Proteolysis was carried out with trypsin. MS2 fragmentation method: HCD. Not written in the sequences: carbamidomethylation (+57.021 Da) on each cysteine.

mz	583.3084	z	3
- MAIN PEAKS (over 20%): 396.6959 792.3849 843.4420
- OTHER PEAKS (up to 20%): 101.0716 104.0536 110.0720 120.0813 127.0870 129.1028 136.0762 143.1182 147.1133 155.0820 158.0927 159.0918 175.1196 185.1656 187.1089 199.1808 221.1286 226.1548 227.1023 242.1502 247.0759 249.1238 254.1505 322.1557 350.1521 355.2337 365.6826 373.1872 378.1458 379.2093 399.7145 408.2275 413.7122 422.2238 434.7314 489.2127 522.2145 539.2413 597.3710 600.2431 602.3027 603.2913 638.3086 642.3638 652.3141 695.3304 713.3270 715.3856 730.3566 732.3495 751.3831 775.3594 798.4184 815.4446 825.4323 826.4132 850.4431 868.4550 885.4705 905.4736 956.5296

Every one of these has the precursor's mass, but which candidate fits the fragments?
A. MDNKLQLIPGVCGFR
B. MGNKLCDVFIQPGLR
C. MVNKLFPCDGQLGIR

MDNKLQLIPGVCGFR, candidate A.

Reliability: confident
Fragment matches:
Q immonium 101.0716
M immonium 104.0536
F immonium 120.0813
int PG-CO 127.0870
int PG 155.0820
y1-NH3 158.0927
y1 175.1196
int LQ 242.1502
b2 247.0759
int PGV 254.1505
int LQL 355.2337
b6^2 365.6826
y3 379.2093
y7^2 396.6959
b7-NH3^2 413.7122
b7^2 422.2238
b4 489.2127
y4-NH3 522.2145
y4 539.2413
b5 602.3027
y5 638.3086
y6 695.3304
b6-NH3 713.3270
b6 730.3566
y7-NH3 775.3594
y7 792.3849
a7 815.4446
b7-H2O 825.4323
b7-NH3 826.4132
b7 843.4420
y8 905.4736
b8 956.5296